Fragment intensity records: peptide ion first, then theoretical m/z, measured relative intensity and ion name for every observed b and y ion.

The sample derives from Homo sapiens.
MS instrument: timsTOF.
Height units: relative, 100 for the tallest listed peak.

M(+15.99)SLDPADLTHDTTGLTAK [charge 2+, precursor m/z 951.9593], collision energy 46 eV
319.198 44 y3
348.159 77 b3
463.186 100 b4
691.398 62 y7
746.303 21 b7
806.425 31 y8
859.387 65 b8
943.484 12 y9
1044.532 22 y10
1157.616 36 y11
1272.643 17 y12
1440.733 14 y14

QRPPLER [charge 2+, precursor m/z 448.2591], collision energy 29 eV
285.167 28 b2
304.162 14 y2
417.246 44 y3
514.298 22 y4
592.357 43 b5
611.351 79 y5
721.399 31 b6
767.452 100 y6

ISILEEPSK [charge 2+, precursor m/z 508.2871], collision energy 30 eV
201.123 76 b2
331.198 65 y3
460.240 16 y4
589.283 63 y5
702.367 100 y6
815.451 28 y7
902.483 40 y8

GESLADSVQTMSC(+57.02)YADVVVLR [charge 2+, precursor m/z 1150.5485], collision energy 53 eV
274.103 10 b3
288.203 52 y2
387.187 44 b4
387.271 47 y3
458.225 50 b5
486.340 50 y4
573.251 65 b6
585.408 78 y5
660.284 86 b7
700.435 45 y6
759.352 93 b8
771.472 67 y7
887.411 44 b9
934.536 100 y8
988.458 40 b10
1094.566 44 y9
1119.499 43 b11
1181.598 55 y10
1206.531 26 b12
1312.639 39 y11
1413.687 75 y12
1541.745 48 y13
1640.813 36 y14